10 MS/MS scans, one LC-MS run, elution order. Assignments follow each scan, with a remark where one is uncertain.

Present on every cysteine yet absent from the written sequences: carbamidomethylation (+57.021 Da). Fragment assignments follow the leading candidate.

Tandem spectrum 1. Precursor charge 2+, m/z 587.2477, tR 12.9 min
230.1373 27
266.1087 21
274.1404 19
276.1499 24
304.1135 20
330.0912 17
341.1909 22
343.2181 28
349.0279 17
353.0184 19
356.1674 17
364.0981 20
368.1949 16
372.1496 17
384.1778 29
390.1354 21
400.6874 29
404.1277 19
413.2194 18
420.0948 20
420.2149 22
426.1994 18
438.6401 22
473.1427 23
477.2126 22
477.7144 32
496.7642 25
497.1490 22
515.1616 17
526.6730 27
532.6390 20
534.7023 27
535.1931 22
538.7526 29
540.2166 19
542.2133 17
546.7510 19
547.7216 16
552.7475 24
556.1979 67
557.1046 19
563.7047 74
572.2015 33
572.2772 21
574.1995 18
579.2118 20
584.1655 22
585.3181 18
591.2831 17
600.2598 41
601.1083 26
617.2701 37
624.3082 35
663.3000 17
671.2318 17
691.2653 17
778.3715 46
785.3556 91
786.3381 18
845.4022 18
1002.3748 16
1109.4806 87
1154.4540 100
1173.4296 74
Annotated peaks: 276.1499 is y2 +EK, 413.2194 is y3 +H, 617.2701 is y5 +GM[+15.9949], 785.3556 is y7 +PA, 624.3082 is y6-CH4SO, 384.1778 is y7-H2O++, 477.2126 is y9-H2O++, 304.1135 is a3
Interpretation: SDEGPAGM[+15.9949]HEK
Confidence: 0.90
Cleavages seen: 4 of 10
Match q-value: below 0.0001
Measured neutral mass: 1172.481 Da

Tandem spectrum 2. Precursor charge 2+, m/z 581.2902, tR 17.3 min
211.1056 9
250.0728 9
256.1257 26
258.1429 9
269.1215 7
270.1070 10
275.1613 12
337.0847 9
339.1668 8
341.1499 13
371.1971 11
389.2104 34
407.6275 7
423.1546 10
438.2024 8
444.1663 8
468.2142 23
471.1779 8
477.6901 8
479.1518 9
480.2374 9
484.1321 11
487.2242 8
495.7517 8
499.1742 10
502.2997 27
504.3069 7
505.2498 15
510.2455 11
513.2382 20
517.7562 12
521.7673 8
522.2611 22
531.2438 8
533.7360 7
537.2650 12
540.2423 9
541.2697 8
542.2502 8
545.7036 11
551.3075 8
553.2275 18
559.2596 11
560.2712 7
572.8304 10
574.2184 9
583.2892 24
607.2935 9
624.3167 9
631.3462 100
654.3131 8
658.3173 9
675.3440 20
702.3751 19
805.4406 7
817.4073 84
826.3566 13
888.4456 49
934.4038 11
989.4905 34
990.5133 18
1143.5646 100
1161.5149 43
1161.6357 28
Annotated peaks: 389.2104 is y4, 502.2997 is y5 +L, 631.3462 is y6 +E, 702.3751 is y7 +A, 817.4073 is y8 +D, 888.4456 is y9 +A, 989.4905 is y10 +T, 531.2438 is b6, 258.1429 is y2-NH3, 521.7673 is y11-H2O++, 522.2611 is y11-NH3++, 256.1257 is b3-H2O, 513.2382 is b6-H2O
Interpretation: TATADAELGGQK
Confidence: 0.99
Cleavages seen: 7 of 11
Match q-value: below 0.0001
Measured neutral mass: 1160.566 Da

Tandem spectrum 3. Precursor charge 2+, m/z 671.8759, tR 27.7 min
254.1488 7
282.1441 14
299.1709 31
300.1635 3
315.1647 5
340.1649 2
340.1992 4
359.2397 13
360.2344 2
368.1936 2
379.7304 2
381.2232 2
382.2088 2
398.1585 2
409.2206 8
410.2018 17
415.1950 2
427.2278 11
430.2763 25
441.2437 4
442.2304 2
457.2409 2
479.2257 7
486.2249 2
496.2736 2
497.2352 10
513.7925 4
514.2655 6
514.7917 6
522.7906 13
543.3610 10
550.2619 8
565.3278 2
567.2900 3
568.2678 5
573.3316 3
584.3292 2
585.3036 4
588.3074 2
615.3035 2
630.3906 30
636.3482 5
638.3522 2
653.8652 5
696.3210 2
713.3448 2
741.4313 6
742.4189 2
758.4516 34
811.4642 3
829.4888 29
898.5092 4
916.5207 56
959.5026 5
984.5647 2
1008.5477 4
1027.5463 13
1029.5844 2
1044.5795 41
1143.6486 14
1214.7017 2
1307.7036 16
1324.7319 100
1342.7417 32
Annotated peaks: 359.2397 is y3 +LAR, 430.2763 is y4 +A, 543.3610 is y5 +L, 630.3906 is y6 +S, 758.4516 is y7 +Q, 379.7304 is y7++, 829.4888 is y8 +A, 916.5207 is y9 +S, 1044.5795 is y10 +Q, 522.7906 is y10++, 1143.6486 is y11 +V, 299.1709 is b3 +QAV, 427.2278 is b4 +Q, 514.2655 is b5 +S, 585.3036 is b6 +A, 741.4313 is y7-NH3, 898.5092 is y9-H2O, 1027.5463 is y10-NH3, 513.7925 is y10-H2O++, 282.1441 is b3-NH3, 409.2206 is b4-H2O, 410.2018 is b4-NH3, 497.2352 is b5-NH3, 567.2900 is b6-H2O, 568.2678 is b6-NH3, 1342.7417 is p, 315.1647 is VQS internal, 415.1950 is QSAQ internal
Interpretation: QAVQSAQSLALAR
Confidence: 0.99
Cleavages seen: 9 of 12
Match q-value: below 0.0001
Measured neutral mass: 1341.737 Da

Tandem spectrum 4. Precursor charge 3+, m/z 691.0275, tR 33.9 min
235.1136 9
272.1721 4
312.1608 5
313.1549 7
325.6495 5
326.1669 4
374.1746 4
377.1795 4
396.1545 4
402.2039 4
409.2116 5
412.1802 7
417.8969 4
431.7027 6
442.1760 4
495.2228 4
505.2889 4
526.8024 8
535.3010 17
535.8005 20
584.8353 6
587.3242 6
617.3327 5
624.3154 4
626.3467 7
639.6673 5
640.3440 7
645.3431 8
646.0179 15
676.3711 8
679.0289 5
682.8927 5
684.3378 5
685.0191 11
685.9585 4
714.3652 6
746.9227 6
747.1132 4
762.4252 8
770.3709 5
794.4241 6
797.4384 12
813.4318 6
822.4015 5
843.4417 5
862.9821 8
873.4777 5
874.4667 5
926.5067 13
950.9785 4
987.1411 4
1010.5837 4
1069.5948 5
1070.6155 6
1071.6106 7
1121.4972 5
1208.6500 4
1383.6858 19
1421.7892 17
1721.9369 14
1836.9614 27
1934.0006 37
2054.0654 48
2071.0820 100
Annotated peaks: 272.1721 is y2 +PR, 714.3652 is y7, 813.4318 is y8 +V, 926.5067 is y9 +L, 626.3467 is y12++ +PLD, 1421.7892 is y14 +AV, 797.4384 is y16++ +AT, 1721.9369 is y17 +Q, 1836.9614 is y18 +D, 1934.0006 is y19 +P, 645.3431 is y19+++, 325.6495 is b6++, 822.4015 is b17++, 617.3327 is y12-H2O++, 685.0191 is p-H2O+++, 2071.0820 is p, 412.1802 is PDQA internal
Interpretation: HPDQATAVPLDLVGGGDRPR
Confidence: 0.99
Cleavages seen: 11 of 19
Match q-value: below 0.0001
Measured neutral mass: 2070.061 Da

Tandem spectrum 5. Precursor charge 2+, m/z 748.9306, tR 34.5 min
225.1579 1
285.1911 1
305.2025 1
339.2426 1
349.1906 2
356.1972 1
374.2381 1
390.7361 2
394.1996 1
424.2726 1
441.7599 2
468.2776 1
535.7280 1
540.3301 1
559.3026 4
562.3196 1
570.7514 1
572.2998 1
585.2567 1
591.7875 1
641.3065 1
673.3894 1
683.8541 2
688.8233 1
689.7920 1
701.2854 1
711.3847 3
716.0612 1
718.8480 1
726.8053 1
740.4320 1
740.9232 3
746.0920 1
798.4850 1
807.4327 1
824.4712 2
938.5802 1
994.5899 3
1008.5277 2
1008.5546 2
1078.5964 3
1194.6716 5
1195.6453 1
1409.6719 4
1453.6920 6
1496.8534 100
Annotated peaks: 374.2381 is y4, 673.3894 is y7 +LGE, 540.3301 is b6, 711.3847 is b8 +NG, 356.1972 is b8++, 824.4712 is b9 +L, 994.5899 is b11 +LG, 562.3196 is b12++ +E, 1194.6716 is b13 +A, 285.1911 is y3-H2O, 807.4327 is b9-NH3, 740.4320 is p-NH3++, 1496.8534 is p
Interpretation: RGVGAVNGLLGEAVGK
Confidence: 0.90
Cleavages seen: 6 of 15
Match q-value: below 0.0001
Measured neutral mass: 1495.847 Da

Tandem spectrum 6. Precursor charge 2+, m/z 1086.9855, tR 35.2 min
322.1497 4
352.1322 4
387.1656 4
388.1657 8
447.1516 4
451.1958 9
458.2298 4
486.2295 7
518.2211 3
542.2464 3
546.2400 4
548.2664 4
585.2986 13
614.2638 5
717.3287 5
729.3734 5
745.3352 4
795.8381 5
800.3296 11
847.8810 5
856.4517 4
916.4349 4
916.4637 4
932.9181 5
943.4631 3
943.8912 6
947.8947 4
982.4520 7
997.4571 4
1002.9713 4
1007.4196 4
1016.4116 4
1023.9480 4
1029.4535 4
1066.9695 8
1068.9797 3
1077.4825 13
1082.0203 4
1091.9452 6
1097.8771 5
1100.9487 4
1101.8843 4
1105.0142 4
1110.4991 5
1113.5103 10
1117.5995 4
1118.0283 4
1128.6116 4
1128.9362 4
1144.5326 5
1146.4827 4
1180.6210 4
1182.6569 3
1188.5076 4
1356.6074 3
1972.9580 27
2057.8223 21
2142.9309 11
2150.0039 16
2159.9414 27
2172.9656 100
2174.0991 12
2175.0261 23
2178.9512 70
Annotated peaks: 322.1497 is y2 +M[+15.9949]R, 451.1958 is y3 +E, 614.2638 is y4 +Y, 800.3296 is y6 +AD, 387.1656 is b3 +WAE, 486.2295 is b4 +V, 585.2986 is b5 +V, 1144.5326 is b10, 1110.4991 is y10-H2O, 1356.6074 is b13-NH3, 2172.9656 is p
Interpretation: WAEVVQCATVTGAADYEM[+15.9949]R
Confidence: 0.90
Cleavages seen: 8 of 18
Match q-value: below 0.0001
Measured neutral mass: 2171.956 Da

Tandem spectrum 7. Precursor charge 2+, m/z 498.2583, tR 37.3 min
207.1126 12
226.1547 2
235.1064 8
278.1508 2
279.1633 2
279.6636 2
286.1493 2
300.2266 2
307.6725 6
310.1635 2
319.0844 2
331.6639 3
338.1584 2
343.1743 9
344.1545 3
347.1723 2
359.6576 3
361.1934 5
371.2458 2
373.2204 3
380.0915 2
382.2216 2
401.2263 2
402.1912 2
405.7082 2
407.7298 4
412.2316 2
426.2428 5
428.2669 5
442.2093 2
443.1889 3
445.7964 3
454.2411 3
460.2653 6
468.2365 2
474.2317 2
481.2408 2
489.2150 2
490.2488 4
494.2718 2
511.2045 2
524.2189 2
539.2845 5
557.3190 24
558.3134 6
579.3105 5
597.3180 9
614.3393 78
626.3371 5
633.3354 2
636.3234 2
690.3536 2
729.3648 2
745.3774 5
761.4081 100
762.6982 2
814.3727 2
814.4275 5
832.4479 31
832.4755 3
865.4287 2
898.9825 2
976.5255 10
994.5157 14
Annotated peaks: 361.1934 is y2 +WR, 460.2653 is y3 +V, 557.3190 is y4 +P, 279.1633 is y4++, 614.3393 is y5 +G, 307.6725 is y5++, 761.4081 is y6 +F, 832.4479 is y7 +A, 235.1064 is b2 +YA, 597.3180 is y5-NH3, 207.1126 is a2
Interpretation: YAFGPVWR
Confidence: 0.99
Cleavages seen: 6 of 7
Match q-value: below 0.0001
Measured neutral mass: 994.502 Da

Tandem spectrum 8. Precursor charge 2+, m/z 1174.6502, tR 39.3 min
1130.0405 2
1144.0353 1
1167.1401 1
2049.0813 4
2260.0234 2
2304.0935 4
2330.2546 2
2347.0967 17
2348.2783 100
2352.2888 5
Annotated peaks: 2049.0813 is y18, 2348.2783 is p
Interpretation: SVIPVKDQLGLTLLDHDETVR
Confidence: 0.60
Measured neutral mass: 2347.286 Da

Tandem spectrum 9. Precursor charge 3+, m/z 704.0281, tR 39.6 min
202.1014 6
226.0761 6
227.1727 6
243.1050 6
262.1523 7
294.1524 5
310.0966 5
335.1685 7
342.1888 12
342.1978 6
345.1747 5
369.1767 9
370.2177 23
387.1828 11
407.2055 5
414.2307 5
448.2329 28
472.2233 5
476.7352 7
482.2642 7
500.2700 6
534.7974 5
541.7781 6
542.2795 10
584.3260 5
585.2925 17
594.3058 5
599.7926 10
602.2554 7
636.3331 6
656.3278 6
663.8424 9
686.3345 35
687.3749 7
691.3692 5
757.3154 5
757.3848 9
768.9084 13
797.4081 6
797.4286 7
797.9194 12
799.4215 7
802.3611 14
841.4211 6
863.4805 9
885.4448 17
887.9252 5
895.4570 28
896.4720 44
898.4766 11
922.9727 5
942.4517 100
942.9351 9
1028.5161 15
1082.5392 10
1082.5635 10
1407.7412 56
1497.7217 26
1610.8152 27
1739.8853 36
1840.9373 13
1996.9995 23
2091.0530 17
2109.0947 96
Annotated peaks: 262.1523 is y2 +SR, 448.2329 is y3 +W, 585.2925 is y4 +H, 686.3345 is y5 +T, 799.4215 is y6 +L, 896.4720 is y7 +P, 1082.5635 is y8 +W, 541.7781 is y8++, 1497.7217 is y12, 1610.8152 is y13 +L, 841.4211 is y14++ +A, 942.4517 is y16++ +DS, 1996.9995 is y17 +L, 227.1727 is b2 +LL, 342.1978 is b3 +D, 500.2700 is b5 +SA, 1028.5161 is b10, 656.3278 is b12++ +WP, 797.4081 is y13-NH3++, 482.2642 is b5-H2O, 1407.7412 is b13-NH3, 414.2307 is LGDK internal
Interpretation: LLDSALGDKDWPLTHWSR
Confidence: 0.99
Cleavages seen: 13 of 17
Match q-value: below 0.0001
Measured neutral mass: 2109.062 Da

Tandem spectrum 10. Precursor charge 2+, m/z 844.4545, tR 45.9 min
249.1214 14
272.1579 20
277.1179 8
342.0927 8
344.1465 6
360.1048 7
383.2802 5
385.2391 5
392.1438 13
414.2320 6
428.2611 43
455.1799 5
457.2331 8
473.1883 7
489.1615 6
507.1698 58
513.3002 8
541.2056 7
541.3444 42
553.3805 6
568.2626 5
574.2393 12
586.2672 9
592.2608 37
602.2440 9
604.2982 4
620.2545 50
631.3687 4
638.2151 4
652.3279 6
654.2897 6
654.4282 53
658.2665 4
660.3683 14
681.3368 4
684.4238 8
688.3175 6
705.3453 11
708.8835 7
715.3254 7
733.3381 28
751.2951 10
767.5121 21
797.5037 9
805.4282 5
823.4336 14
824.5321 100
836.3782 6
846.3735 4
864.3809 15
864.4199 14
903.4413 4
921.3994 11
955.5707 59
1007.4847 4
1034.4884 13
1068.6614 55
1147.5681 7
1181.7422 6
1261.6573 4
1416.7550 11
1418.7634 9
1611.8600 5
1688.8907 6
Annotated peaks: 272.1579 is y3 +PVG, 428.2611 is y4 +R, 541.3444 is y5 +L, 654.4282 is y6 +L, 767.5121 is y7 +L, 824.5321 is y8 +G, 955.5707 is y9 +M, 1068.6614 is y10 +L, 1181.7422 is y11 +I, 277.1179 is b2 +FE, 392.1438 is b3 +D, 507.1698 is b4 +D, 620.2545 is b5 +I, 733.3381 is b6 +L, 864.3809 is b7 +M, 921.3994 is b8 +G, 1034.4884 is b9 +L, 1147.5681 is b10 +L, 1416.7550 is b12 +LR, 708.8835 is b12++, 489.1615 is b4-H2O, 602.2440 is b5-H2O, 715.3254 is b6-H2O, 846.3735 is b7-H2O, 249.1214 is a2, 592.2608 is a5, 705.3453 is a6, 836.3782 is a7, 342.0927 is EDD-H2O internal, 344.1465 is DDI internal, 360.1048 is EDD internal, 473.1883 is EDDI internal
Interpretation: FEDDILMGLLLRPVG
Confidence: 0.99
Cleavages seen: 11 of 14
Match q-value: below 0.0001
Measured neutral mass: 1686.894 Da

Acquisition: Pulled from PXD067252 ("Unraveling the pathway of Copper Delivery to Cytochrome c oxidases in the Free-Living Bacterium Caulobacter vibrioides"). This sample is of Caulobacter vibrioides NA1000 origin. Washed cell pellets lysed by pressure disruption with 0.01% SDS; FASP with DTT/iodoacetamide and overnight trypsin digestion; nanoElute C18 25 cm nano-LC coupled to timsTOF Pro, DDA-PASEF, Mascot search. The sample: strain: NA1000; material: whole cells. Proteolysis: trypsin. Instrument | timsTOF Pro.